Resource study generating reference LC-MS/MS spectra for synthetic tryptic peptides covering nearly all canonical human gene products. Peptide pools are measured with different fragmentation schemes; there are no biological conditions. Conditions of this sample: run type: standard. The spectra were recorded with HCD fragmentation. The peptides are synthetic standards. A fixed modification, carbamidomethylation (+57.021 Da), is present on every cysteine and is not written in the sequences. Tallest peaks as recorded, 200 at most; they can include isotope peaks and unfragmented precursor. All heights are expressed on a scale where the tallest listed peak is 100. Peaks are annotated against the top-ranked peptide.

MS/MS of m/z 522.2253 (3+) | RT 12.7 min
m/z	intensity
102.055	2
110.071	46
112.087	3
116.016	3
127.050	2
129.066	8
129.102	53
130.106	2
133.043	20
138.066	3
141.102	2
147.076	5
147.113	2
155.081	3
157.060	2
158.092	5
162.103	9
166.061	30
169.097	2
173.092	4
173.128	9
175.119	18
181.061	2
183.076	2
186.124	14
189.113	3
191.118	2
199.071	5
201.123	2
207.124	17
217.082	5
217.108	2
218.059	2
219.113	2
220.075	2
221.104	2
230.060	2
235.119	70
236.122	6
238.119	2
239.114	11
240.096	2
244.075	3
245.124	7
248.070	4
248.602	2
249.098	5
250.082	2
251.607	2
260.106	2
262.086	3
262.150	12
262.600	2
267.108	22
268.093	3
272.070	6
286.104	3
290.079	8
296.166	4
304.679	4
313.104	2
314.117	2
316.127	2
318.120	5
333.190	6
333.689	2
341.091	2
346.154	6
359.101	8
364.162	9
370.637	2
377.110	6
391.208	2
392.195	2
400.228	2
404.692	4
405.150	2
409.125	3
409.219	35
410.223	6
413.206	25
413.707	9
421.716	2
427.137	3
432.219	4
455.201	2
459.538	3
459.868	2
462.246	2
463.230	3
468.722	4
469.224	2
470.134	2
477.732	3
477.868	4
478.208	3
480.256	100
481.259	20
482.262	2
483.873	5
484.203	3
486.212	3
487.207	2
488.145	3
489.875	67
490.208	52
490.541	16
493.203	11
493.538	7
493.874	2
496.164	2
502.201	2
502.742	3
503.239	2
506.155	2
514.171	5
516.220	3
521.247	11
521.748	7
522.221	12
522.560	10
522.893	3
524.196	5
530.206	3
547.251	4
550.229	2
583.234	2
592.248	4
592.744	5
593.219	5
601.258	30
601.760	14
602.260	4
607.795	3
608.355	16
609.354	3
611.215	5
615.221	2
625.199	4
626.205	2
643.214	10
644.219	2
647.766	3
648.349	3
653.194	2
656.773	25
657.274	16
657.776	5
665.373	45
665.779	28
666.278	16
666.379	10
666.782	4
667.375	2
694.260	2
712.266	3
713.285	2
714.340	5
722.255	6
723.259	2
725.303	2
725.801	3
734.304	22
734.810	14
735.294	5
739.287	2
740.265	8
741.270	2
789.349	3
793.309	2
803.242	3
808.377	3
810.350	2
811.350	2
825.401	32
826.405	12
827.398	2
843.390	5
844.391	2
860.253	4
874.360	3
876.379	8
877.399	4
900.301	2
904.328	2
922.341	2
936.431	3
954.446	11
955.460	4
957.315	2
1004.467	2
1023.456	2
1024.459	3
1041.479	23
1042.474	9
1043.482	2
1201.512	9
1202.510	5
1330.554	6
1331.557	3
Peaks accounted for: 480.256 y4, 235.119 b2, 489.875 y12+++, 490.208 y12+++ M+1, 110.071 immonium H, 665.373 y6, 409.219 y3, 825.401 y7, 601.258 y10++, 665.779 y11++, 656.773 y11-H2O++, 413.206 y7++, 1041.479 y9, 267.108 int HE, 734.304 y12++, 481.259 y4 M+1, 133.043 immonium C(cam), 175.119 y1, 207.124 a2, 666.278 y11++ M+1, 608.355 y5, 490.541 y12+++ M+2, 657.274 y11-H2O++ M+1, 601.760 y10++ M+1, 186.124 int GK, 734.810 y12++ M+1, 826.405 y7 M+1, 262.150 y2, 954.446 y8, 239.114 int HE-CO, 666.379 y6 M+1, 413.707 y7++ M+1, 1042.474 y9 M+1, 1201.512 y10, 364.162 b3, 290.079 int EC, 359.101 int ECS-H2O, 740.265 b6, 245.124 y2-NH3, 272.070 int EC-H2O, 236.122 b2 M+1, 377.110 int ECS, 333.190 y6++, 722.255 b6-H2O, 1330.554 y11, 410.223 y3 M+1, 346.154 b3-H2O, 1202.510 y10 M+1, 217.082 int SE, 249.098 int HE-H2O, 524.196 b4, 592.744 y10-NH3++, 158.092 y1-NH3, 514.171 int HECS, 657.776 y11-H2O++ M+2, 593.219 b5-H2O, 199.071 int SE-H2O, 304.679 y5++, 468.722 y8-H2O++, 666.782 y11++ M+2, 404.692 y7-NH3++, 602.260 y10++ M+2, 248.070 int CS, 592.248 y10-H2O++, 296.166 y5-NH3++, 609.354 y5 M+1, 808.377 y7-NH3, 463.230 y4-NH3, 427.137 int HEC, 725.801 y12-NH3++, 936.431 y8-H2O, 262.086 int EC-CO, 516.220 precursor-H2O+++, 1024.459 y9-NH3, 112.087 immonium R-NH3, 648.349 y6-NH3, 477.732 y8++, 1331.557 y11 M+1, 462.246 y4-H2O, 957.315 b8, 741.270 b6 M+1, 218.059 int CG, 506.155 int ECSE, 725.303 y12-H2O++, 217.108 b2-H2O, 220.075 int CS-CO, 723.259 b6-H2O M+1, 482.262 y4 M+2, 469.224 y8-H2O++ M+1, 370.637 b6++, 102.055 immonium E, 900.301 b7, 219.113 int AF, 262.600 b4++, 392.195 y3-NH3, 191.118 int AF-CO, 333.689 y6++ M+1, 230.060 int CS-H2O, 1043.482 y9 M+2, 391.208 y3-H2O
ID: PHECSECGKAFSR (confidence 99%)
Theoretical neutral mass: 1563.6558 Da | Mass error: -1.1 ppm | Measured neutral mass: 1563.654 Da